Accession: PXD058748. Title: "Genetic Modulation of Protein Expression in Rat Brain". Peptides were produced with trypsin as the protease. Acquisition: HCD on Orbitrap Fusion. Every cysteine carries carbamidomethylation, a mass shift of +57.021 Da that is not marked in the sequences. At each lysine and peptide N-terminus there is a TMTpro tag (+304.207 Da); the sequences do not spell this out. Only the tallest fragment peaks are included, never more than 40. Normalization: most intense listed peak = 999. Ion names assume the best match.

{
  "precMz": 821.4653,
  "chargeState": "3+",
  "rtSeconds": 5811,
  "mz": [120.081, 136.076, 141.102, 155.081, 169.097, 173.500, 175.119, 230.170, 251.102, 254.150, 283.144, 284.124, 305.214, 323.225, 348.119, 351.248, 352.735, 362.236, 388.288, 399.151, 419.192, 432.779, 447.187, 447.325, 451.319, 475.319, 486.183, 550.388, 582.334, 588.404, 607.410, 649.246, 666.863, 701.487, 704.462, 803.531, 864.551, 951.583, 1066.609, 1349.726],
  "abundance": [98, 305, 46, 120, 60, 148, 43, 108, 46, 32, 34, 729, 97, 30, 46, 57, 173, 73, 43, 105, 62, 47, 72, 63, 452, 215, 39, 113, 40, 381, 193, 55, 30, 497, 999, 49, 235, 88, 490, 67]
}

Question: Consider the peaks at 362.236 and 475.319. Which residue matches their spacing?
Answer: gap=113.083; residue=leucine or isoleucine (L/I); residue mass=113.084

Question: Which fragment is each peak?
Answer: y1 +K 451.319; y2 +V 550.388; y3 +G 607.410; y4 +P 704.462; y4(2+) 352.735; y5 +V 803.531; b1 +G 362.236; b2 +I 475.319; b3 +I 588.404; b4 +L 701.487; b5 +Y 864.551; b6 +S 951.583; b7 +D 1066.609; b10 +PAD 1349.726; a2 447.325; internal PA-CO 141.102; internal PG 155.081; internal PA 169.097; internal YS 251.102; internal VPG 254.150; internal DPA 284.124; internal DPAD 399.151; internal PADY 447.187; imm. F 120.081; imm. Y 136.076; cleaved tag 305.214

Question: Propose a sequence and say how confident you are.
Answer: GIILYSDPADYFVPGVK
Estimated probability: 0.99

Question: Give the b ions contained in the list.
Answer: b1, b2, b3, b4, b5, b6, b7 and b10.